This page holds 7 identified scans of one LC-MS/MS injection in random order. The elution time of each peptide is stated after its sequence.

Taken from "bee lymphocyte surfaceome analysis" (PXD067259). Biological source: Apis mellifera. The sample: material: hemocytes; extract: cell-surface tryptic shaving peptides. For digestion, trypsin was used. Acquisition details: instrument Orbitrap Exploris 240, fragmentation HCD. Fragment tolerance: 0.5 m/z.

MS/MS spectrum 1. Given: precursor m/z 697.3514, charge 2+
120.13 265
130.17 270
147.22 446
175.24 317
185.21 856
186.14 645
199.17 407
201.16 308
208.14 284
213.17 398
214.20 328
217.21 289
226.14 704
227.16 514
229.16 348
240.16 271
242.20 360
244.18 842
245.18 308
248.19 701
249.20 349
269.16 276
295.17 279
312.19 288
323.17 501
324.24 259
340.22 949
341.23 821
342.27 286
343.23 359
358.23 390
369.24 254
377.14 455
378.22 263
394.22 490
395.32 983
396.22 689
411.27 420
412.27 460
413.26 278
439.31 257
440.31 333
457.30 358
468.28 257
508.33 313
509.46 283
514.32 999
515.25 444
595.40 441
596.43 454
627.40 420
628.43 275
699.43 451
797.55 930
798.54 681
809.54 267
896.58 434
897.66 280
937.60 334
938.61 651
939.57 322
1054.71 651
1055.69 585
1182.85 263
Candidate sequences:
1) ENNVENVSLFTK	99%
Assignments:
147.22: y1
248.19: y2
395.32: y3
508.33: y4
595.40: y5
937.60: y8
244.18: b2
358.23: b3
457.30: b4
130.17: y1-NH3
226.14: b2-H2O
340.22: b3-H2O
439.31: b4-H2O
120.13: immonium F
RT: 26.3 min

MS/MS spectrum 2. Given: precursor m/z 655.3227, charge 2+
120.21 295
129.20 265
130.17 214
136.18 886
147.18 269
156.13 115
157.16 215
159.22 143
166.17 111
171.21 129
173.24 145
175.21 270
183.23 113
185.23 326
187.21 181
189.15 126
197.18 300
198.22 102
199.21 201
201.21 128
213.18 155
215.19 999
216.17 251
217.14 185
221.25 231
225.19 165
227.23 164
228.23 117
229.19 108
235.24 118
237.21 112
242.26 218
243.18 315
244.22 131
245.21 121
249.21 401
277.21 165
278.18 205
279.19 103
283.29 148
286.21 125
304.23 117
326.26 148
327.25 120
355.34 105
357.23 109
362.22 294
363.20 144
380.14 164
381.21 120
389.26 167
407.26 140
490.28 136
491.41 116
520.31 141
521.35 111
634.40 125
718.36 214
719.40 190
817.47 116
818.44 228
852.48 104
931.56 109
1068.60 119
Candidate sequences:
1) EITDSMLLEMK	99%
Assignments:
147.18: y1
278.18: y2
407.26: y3
520.31: y4
243.18: b2
129.20: y1-H2O
389.26: y3-H2O
225.19: b2-H2O
326.26: b3-H2O
215.19: a2
RT: 36.8 min

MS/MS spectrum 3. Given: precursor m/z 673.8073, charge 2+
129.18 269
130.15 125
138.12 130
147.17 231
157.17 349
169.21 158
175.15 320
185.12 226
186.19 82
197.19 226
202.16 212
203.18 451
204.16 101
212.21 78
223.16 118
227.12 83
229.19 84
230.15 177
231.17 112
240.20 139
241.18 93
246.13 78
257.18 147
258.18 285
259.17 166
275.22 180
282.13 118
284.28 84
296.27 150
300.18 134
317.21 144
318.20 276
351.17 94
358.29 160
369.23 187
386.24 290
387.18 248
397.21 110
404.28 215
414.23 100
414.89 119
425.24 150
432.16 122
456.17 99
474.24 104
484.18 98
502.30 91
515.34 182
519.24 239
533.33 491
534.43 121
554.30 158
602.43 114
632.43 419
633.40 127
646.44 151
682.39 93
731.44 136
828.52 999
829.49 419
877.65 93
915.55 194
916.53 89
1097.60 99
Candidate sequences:
1) SDDNSPVVEEQK	99%
Assignments:
147.17: y1
275.22: y2
404.28: y3
533.33: y4
632.43: y5
731.44: y6
828.52: y7
414.89: y7 2+
915.55: y8
203.18: b2
318.20: b3
432.16: b4
519.24: b5
129.18: y1-H2O
257.18: y2-H2O
258.18: y2-NH3
386.24: y3-H2O
185.12: b2-H2O
300.18: b3-H2O
414.23: b4-H2O
502.30: b5-NH3
175.15: a2
515.34: y4-H2O or y9 2+
534.43: y4 iso1
633.40: y5 iso1
829.49: y7 iso1
916.53: y8 iso1
RT: 8.6 min

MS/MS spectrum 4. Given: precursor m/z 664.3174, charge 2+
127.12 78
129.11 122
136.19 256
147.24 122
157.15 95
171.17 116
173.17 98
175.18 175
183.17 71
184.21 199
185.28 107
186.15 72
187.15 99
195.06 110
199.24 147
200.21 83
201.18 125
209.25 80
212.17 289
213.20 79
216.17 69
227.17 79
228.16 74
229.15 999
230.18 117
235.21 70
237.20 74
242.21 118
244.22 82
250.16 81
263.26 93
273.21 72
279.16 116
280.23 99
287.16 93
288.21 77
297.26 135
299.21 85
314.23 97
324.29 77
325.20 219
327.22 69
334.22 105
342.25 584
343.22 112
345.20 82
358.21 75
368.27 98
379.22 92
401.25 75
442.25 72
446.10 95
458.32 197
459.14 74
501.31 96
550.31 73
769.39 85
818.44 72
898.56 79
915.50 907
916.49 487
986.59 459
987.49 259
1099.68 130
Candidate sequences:
1) NNLAPTSEYYR	99%
Assignments:
175.18: y1
501.31: y3
818.44: y6
915.50: y7
458.32: y7 2+
986.59: y8
1099.68: y9
550.31: y9 2+
229.15: b2
342.25: b3
157.15: y1-H2O
898.56: y7-NH3
212.17: b2-NH3
324.29: b3-H2O
325.20: b3-NH3
201.18: a2
314.23: a3
136.19: immonium Y
916.49: y7 iso1
987.49: y8 iso1
RT: 15.8 min

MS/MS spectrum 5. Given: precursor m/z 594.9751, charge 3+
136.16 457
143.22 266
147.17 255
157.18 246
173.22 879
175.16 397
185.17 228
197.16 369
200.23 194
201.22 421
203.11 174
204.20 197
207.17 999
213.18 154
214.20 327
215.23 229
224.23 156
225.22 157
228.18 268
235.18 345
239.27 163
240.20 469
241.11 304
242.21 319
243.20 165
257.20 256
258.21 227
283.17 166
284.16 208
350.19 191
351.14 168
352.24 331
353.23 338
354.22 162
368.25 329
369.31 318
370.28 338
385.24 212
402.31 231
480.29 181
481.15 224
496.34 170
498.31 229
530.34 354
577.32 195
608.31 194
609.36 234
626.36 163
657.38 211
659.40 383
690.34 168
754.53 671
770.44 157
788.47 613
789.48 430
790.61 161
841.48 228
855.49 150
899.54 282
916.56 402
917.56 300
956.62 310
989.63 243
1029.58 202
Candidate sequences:
1) QIQQQQLQEEQNLR	99%
Assignments:
175.16: y1
402.31: y3
530.34: y4
659.40: y5
788.47: y6
916.56: y7
1029.58: y8
242.21: b2
370.28: b3
498.31: b4
626.36: b5
754.53: b6
157.18: y1-H2O
385.24: y3-NH3
770.44: y6-H2O
224.23: b2-H2O
225.22: b2-NH3
352.24: b3-H2O
353.23: b3-NH3
480.29: b4-H2O
608.31: b5-H2O
609.36: b5-NH3
214.20: a2
917.56: y7 iso1
RT: 16.0 min

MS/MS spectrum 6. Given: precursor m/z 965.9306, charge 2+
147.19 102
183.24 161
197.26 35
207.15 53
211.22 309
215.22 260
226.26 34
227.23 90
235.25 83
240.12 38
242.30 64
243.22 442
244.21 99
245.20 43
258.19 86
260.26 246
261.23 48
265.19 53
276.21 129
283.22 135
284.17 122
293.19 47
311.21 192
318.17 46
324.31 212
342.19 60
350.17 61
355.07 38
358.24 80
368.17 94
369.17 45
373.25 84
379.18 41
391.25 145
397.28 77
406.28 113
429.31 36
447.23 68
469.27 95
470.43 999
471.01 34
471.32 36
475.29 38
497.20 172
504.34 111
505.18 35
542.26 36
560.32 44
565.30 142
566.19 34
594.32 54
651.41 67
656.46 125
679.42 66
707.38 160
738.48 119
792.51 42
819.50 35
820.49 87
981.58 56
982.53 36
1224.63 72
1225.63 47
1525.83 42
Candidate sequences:
1) IEYATENENESFIDEK	99%
Assignments:
147.19: y1
276.21: y2
391.25: y3
504.34: y4
651.41: y5
738.48: y6
981.58: y8
1224.63: y10
1525.83: y13
243.22: b2
406.28: b3
707.38: b6
258.19: y2-H2O
373.25: y3-H2O
560.32: b5-H2O
215.22: a2
679.42: a6
505.18: y4 iso1
982.53: y8 iso1
1225.63: y10 iso1
RT: 24.4 min

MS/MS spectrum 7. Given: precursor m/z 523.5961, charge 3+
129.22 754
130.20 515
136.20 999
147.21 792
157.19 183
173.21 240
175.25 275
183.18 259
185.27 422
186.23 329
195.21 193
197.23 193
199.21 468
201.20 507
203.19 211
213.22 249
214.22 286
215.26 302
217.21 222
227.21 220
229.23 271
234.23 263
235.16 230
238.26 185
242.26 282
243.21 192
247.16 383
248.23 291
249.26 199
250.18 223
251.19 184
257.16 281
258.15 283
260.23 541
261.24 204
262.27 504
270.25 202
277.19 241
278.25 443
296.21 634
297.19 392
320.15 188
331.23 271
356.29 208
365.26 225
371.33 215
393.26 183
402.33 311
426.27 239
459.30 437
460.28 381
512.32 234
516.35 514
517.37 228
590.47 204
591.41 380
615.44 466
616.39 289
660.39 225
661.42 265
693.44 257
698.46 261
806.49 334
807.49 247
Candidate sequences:
1) ASHPPTSEM[Oxidation]VNAAIK	99%
Assignments:
147.21: y1
260.23: y2
331.23: y3
402.33: y4
516.35: y5
615.44: y6
296.21: b3
393.26: b4
197.23: b4 2+
591.41: b6
242.26: y2-H2O
660.39: b7-H2O
365.26: a4
517.37: y5 iso1
RT: 12.2 min